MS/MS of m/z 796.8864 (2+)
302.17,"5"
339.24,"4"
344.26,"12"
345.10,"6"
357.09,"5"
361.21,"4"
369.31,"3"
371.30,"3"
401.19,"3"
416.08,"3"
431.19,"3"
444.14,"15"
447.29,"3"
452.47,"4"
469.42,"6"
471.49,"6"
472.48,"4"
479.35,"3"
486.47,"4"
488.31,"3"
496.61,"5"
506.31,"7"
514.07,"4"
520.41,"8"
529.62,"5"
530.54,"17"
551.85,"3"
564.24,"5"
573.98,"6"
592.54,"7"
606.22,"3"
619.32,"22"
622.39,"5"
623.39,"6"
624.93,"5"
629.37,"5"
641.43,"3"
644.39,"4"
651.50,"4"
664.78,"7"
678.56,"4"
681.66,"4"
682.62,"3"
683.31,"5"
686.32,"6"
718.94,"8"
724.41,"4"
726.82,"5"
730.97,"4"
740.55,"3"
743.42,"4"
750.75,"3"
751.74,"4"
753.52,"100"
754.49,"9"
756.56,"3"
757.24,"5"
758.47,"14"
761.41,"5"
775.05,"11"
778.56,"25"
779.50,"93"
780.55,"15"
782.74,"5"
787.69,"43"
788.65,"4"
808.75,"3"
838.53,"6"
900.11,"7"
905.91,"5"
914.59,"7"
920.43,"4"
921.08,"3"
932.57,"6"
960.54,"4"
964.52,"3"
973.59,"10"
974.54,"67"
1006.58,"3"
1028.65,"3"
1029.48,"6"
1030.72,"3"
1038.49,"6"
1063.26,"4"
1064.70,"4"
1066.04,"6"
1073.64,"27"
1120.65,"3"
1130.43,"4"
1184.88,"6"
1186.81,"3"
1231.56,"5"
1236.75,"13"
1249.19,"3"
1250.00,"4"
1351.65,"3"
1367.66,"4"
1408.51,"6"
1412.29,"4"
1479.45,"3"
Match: IAGDYVSEEVWYR(+6.02)
Estimated confidence: secure
Precursor error: -2.0 ppm; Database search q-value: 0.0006; Precursor neutral mass: 1591.758 Da
Fragment annotation: 344.26 = y2+, 530.54 = y3+, 629.37 = y4+, 758.47 = y5+, 444.14 = y6++, 974.54 = y7+, 1073.64 = y8+, 1236.75 = y9+, 1351.65 = y10+, 357.09 = b4+, 520.41 = b5+, 619.32 = b6+, 964.52 = b9+, 339.24 = b4-H2O+, 1231.56 = b11-H2O+, 787.69 = p-H2O++

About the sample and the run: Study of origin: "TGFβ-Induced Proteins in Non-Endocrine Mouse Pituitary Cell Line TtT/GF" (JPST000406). Taxon: Mus musculus. Experimental condition: strain: TtT/GF; material: cultured cells; silac mix: vehicle (light) and TGFβ (heavy); fraction: fraction 2. The digestion used trypsin. Instrument used: LTQ Orbitrap. Fragment tolerance: 0.5 m/z.